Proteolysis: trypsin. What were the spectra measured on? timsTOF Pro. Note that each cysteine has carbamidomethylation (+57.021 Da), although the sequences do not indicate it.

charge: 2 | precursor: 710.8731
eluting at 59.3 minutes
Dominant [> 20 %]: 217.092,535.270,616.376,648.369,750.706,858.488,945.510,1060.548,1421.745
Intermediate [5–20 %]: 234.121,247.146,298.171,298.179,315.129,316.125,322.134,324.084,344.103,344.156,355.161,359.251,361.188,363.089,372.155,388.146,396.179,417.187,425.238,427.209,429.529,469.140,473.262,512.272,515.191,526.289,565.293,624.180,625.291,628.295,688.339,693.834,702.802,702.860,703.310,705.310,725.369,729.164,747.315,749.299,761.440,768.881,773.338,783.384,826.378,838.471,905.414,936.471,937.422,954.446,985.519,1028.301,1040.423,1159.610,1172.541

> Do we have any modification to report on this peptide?
No reportable modification.

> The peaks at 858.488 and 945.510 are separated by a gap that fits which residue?
The gap comes to 87.022. The residue that fits is serine (S), residue mass 87.032.

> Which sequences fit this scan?
NFVDSPIIVDSSK
How sure: 99%

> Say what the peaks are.
535.270 = y5, 648.369 = y6, 761.440 = y7, 858.488 = y8, 945.510 = y9, 473.262 = y9^2+, 1060.548 = y10, 1159.610 = y11, 361.188 = b3, 985.519 = b9, 344.156 = b3-NH3, 234.121 = a2

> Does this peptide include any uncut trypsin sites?
No.

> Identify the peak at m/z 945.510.
The ion y9 accounts for m/z 945.510: the last 9 residues (SPIIVDSSK), charge 1+.